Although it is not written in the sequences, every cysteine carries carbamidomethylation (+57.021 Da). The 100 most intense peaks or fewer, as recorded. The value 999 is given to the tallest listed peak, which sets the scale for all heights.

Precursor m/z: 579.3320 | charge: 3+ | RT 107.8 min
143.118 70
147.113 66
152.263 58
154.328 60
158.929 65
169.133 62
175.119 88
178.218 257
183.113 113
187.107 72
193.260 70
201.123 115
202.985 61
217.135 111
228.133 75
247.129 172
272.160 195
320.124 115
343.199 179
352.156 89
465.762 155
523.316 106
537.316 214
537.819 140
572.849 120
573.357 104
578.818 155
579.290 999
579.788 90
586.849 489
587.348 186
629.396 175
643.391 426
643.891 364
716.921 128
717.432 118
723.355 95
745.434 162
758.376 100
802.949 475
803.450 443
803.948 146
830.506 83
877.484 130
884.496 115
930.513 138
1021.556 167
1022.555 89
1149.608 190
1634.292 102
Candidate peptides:
1. SALALQHRPVVLFGDL (probable)
Modified residues: none
Calculated mass: 1734.9781 Da
Precursor mass error: -2.3 ppm
Bond coverage: 8 of 15
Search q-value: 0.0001
From protein: Epididymis-specific alpha-mannosidase (MAN2B2, Q9Y2E5)
Neutral mass: 1734.974 Da
Peaks accounted for:
m/z 586.849: b11++
m/z 802.949: b15++
m/z 803.450: b15++ 13C
m/z 643.391: b12++
m/z 643.891: b12++ 13C
m/z 537.316: b10++
m/z 272.160: b3
m/z 587.348: b11++ 13C
m/z 343.199: b4
m/z 247.129: y2
m/z 745.434: b14++
m/z 803.948: b15++ 13C2
m/z 537.819: b10++ 13C
m/z 716.921: b13++
m/z 320.124: int FGD

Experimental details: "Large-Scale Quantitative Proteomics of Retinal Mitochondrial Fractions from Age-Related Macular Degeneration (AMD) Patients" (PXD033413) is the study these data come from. Biological source: Homo sapiens. Sample details: material: retinal pigment epithelium, organelle-enriched fraction; clinical group: no AMD (Minnesota Grading System stage 1). Peptides were generated by digestion with trypsin. Tandem mass spectra were obtained on Orbitrap Fusion Lumos.